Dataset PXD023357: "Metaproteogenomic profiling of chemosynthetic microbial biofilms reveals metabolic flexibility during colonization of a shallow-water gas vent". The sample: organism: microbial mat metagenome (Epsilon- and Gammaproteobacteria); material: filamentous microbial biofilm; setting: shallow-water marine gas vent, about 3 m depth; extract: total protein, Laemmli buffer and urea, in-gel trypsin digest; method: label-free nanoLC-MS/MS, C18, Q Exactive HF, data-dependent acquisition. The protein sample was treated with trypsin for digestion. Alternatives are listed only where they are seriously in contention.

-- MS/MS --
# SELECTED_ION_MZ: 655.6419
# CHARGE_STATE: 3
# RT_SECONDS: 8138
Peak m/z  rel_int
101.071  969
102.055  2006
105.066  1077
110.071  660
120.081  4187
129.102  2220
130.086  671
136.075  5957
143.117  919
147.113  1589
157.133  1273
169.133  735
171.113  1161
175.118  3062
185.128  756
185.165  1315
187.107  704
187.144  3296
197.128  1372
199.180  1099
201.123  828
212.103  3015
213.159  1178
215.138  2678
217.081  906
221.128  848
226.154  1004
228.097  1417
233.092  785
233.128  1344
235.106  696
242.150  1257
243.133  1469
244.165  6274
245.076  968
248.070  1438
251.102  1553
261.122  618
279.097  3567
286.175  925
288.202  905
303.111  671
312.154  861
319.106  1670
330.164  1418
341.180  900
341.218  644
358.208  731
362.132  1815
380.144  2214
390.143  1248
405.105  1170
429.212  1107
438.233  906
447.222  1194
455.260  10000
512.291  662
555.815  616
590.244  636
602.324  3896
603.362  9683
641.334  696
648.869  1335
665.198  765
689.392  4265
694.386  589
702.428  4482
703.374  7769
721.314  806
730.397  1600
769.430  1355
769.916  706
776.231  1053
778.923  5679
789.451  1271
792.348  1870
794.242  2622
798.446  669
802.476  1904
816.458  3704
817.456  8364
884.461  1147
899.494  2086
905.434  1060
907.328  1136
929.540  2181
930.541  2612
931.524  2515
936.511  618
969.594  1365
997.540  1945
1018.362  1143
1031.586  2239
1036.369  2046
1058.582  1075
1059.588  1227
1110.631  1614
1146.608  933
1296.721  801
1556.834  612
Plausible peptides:
1. SC(cam)AAC(cam)DELELLTFPNPK (confidence 99%)
Modifications: carbamidomethylation on C2 and carbamidomethylation on C5; Monoisotopic mass: 1963.9019 Da; Error: +1.0 ppm; Backbone bonds with an ion: 14 of 16; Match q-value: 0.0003; Residues whose order the peaks leave open: S1-C2, C5-D6
Peak labels:
455.260 y4
703.374 y6
244.165 y2
120.081 F immonium
602.324 y5
816.458 y7
794.242 b7
129.102 y1-H2O
929.540 y8
1036.369 b9
102.055 E immonium
319.106 b3
147.113 y1
248.070 b2
390.143 b4
1059.588 y9 13C
405.105 internal C(cam)DE
1018.362 b9-H2O
907.328 b8
1058.582 y9
776.231 b7-H2O
226.154 y2-H2O
438.233 y4-NH3
341.180 y3-NH3
665.198 b6
358.208 y3
303.111 internal C(cam)AA
130.086 y1-NH3
798.446 y7-H2O